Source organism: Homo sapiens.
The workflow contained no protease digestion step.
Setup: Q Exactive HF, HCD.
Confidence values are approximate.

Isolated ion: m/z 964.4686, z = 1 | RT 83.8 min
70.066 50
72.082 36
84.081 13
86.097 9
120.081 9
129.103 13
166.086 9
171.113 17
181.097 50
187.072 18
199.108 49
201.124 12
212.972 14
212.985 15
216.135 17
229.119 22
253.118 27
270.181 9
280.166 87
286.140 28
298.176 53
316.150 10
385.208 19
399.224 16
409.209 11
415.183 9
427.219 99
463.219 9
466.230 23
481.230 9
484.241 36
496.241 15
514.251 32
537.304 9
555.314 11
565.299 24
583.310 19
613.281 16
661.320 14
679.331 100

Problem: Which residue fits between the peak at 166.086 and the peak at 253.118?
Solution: The match is serine (S): gap 87.032, residue mass 87.032.

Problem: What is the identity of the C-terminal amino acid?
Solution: Phenylalanine, symbol F.

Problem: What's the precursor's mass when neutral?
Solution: The value is 963.461 Da, the product of (m/z − 1.00728) and 1.

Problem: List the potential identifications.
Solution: GEVPTVESF
Assignment confidence: secure

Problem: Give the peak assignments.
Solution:
- 70.066: imm P
- 72.082: imm V
- 120.081: imm F
- 166.086: y1
- 187.072: b2
- 253.118: y2
- 280.166: int. VPT-H2O
- 286.140: b3
- 298.176: int. VPT
- 316.150: int. VES
- 427.219: int. EVPT
- 463.219: y4-H2O
- 466.230: b5-H2O
- 481.230: y4
- 484.241: b5
- 514.251: int. PTVES
- 555.314: a6
- 565.299: b6-H2O
- 583.310: b6
- 661.320: y6-H2O
- 679.331: y6

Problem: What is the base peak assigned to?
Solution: The identity of the m/z 679.331 peak is y6: the last 6 residues (PTVESF), charge 1+.

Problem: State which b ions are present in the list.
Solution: b2, b3, b5 and b6.

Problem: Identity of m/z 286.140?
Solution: m/z 286.140 = b3; the first 3 residues (GEV), charge 1+.